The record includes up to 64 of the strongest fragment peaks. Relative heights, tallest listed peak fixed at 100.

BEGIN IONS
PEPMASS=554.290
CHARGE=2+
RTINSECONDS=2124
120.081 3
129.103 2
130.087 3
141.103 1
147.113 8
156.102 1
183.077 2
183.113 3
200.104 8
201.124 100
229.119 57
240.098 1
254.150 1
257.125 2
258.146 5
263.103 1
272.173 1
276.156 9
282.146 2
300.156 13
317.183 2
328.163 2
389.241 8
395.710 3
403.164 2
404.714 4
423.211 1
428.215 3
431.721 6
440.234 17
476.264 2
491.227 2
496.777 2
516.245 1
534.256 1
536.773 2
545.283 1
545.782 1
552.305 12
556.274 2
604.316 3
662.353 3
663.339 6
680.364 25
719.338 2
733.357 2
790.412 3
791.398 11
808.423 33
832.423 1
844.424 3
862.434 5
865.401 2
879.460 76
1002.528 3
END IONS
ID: DLAQQYLEK (confidence 99%)
Modified residues: none; Molecular formula: C49H78N12O17; Intensity explained: 92%; Source protein: Stromelysin-2 (MMP10, P09238); Species: Homo sapiens; Order not shown by the fragments: none
Labelled peaks:
- 129.103: y_1-H2O
- 130.087: y_1-NH3
- 147.113: y_1
- 200.104: internal AQ
- 201.124: a_2
- 229.119: b_2
- 257.125: internal QQ
- 258.146: y_2-H2O
- 276.156: y_2
- 282.146: b_3-H2O
- 300.156: b_3
- 328.163: internal AQQ
- 389.241: y_3
- 395.710: y_6-H2O^2
- 404.714: y_6^2
- 428.215: b_4
- 431.721: y_7-NH3^2
- 440.234: y_7^2
- 491.227: internal AQQY
- 496.777: y_8^2
- 534.256: internal QYLE
- 545.283: precursor-H2O^2
- 545.782: precursor-NH3^2
- 552.305: y_4
- 556.274: b_5
- 662.353: y_5-H2O
- 663.339: y_5-NH3
- 680.364: y_5
- 719.338: b_6
- 790.412: y_6-H2O
- 791.398: y_6-NH3
- 808.423: y_6
- 832.423: b_7
- 862.434: y_7-NH3
- 879.460: y_7

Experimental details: Sample species: Homo sapiens. The enzyme used for digestion was trypsin. Peptides were fragmented with HCD.